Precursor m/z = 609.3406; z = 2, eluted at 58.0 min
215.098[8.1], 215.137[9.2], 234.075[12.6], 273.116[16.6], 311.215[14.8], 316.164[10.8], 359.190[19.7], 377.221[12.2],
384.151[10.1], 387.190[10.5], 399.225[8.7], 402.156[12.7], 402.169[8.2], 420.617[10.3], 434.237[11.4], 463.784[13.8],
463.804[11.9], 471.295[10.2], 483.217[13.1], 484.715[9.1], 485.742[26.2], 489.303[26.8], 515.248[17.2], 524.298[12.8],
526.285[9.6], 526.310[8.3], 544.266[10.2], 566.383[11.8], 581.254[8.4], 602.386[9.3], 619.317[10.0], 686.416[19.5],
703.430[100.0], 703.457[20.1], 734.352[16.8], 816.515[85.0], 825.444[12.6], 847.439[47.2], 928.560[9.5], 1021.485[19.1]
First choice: ADSQITLLQTK [90%]
Modifications: none | Elemental formula: C52H92N14O19 | Calculated mass: 1216.6663 Da | Precursor mass error: +0.3 ppm | Share of listed intensity explained: 48% | Bonds covered: 4 of 10 | From protein: Nuclear control of ATPase protein 2 (nca2, O74963) | Residues: 346-356 | Taxon: Schizosaccharomyces pombe | Precursor neutral mass: 1216.667 Da | Order not fixed by the main ion series: A1-Q4, L8-K11
Ions assigned:
IT internal 215.137
y(3)-NH3 359.190
b(4)-H2O 384.151
b(4) 402.156
y(8)-H2O++ 463.784
y(4)-H2O 471.295
y(4) 489.303
b(5) 515.248
y(5) 602.386
y(6)-NH3 686.416
y(6) 703.430
y(7) 816.515
b(8)-NH3 825.444

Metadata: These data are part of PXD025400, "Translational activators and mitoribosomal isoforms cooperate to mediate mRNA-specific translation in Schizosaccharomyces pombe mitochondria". The sample under study is from Schizosaccharomyces pombe 927. Experimental condition: material: mitochondria; extract: anti-cMyc immunoprecipitate. The protease used was trypsin. Acquisition instrument: timsTOF Pro.